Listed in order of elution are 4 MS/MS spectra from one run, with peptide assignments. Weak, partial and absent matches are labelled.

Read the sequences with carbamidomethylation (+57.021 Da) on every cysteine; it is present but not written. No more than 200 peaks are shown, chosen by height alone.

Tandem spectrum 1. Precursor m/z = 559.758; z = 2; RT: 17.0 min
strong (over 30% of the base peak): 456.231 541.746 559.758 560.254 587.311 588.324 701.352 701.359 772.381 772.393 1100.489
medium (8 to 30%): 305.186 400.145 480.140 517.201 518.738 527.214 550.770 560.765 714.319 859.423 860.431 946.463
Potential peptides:
1) DGSSANPQGASK	near certain, 99%
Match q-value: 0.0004
Observed mass: 1117.501 Da
Marked peaks:
305.186 y3
400.145 b5-H2O
559.758 p^2+
587.311 y6
701.359 y7
772.393 y8
859.423 y9
860.431 y9 iso1
946.463 y10

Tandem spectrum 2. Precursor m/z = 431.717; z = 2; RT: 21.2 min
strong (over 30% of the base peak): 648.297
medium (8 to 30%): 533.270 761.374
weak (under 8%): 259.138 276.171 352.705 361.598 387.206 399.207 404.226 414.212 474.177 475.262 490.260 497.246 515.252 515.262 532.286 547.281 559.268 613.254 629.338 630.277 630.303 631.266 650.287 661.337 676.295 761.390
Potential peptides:
1) TLDEQTR	near certain, 99%
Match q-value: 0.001
Observed mass: 861.419 Da
Marked peaks:
259.138 y2-NH3
276.171 y2
404.226 y3
515.262 y4-H2O
533.270 y4
631.266 y5-NH3
648.297 y5
761.374 y6

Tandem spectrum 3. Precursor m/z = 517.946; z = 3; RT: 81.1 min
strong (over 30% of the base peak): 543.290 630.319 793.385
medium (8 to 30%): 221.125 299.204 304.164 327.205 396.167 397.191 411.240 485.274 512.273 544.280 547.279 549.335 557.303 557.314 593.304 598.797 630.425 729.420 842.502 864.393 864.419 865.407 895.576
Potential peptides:
1) NLVTFLAYSANPNK	very likely, 90%
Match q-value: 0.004
Observed mass: 1550.816 Da
Marked peaks:
299.204 a3
327.205 b3
397.191 y7^2+
512.273 p-NH3^3+
543.290 y5
557.303 b5-H2O
630.319 y6
793.385 y7
864.419 y8

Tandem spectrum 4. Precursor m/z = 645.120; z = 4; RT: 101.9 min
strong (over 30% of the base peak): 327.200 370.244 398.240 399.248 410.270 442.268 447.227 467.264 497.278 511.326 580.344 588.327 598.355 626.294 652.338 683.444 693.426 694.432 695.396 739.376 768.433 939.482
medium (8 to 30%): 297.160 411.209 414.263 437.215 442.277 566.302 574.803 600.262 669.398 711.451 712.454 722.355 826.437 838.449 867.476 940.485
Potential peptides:
1) IVNAISLPAQSAGNLVAGVTIVQLTQ	toss-up, 60%
2) other	toss-up, 40%
Observed mass: 2576.451 Da
Marked peaks:
327.200 b3
370.244 a4
398.240 b4
442.268 TIVQ internal
511.326 b5
580.344 b6-H2O
588.327 y5
598.355 b6
683.444 a7
693.426 b7-H2O
694.432 b7-H2O iso1
711.451 b7

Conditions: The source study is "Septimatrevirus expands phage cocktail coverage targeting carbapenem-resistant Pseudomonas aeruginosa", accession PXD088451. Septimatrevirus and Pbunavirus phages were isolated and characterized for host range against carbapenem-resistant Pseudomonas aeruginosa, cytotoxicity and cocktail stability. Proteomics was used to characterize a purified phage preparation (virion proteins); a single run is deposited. The digest was prepared with trypsin. For these measurements the instrument was timsTOF HT.